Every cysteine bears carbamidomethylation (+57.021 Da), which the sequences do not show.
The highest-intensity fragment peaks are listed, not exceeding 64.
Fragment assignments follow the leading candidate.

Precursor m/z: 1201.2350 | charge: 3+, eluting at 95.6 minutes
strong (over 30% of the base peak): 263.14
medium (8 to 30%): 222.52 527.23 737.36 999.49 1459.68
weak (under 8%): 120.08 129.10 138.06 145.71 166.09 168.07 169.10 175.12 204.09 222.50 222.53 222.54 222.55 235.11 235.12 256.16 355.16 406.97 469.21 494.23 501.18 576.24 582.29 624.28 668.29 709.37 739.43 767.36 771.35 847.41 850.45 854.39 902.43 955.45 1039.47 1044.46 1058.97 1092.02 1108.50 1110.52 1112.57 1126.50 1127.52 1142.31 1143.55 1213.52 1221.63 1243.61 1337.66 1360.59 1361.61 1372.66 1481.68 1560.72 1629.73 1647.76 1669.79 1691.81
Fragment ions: 263.14 (y2+); 737.36 (internal PHYEPI); 999.49 (y8+); 527.23 (internal PHYE); 1459.68 (b14+); 1372.66 (y11+); 355.16 (internal PAAD); 1647.76 (b16+); 1039.47 (b10+); 1560.72 (b15+); 767.36 (b7+); 235.12 (internal PH); 120.08 (immonium F); 494.23 (b4+); 854.39 (b8+); 1112.57 (y9+); 1243.61 (y10+); 1126.50 (b11+); 469.21 (internal PAADN); 1213.52 (b12+); 624.28 (internal PHYEP); 668.29 (b6+); 1669.79 (b31++); 1108.50 (b11-H2O+); 1629.73 (b16-H2O+); 166.09 (y1+); 1360.59 (b13+); 902.43 (y7+); 169.10 (internal PA); 582.29 (internal PAADNI); 235.11 (internal SF)
Best hit: SKYDSSVSGQSSFVTSPAADNIEMLPHYEPIPF picked at isotope +1 - highly likely
PTMs: none
Calculated monoisotopic mass: 3599.6766 Da
Share of listed intensity explained: 72%
Bonds covered: 18 of 32
Source protein: OCIA domain-containing protein 1 (OCIAD1, Q9NX40)
Protein's organism: Homo sapiens
Precursor neutral mass: 3600.683 Da (M+1 peak)
Stretches of unproven order: S1-D4, G9-Q10, P17-I22, H27-I31

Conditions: Sample organism: Homo sapiens. Recorded for this sample: material: kidney tissue; method: LC-MS/MS, Q Exactive HF. Note that fragmentation was by HCD.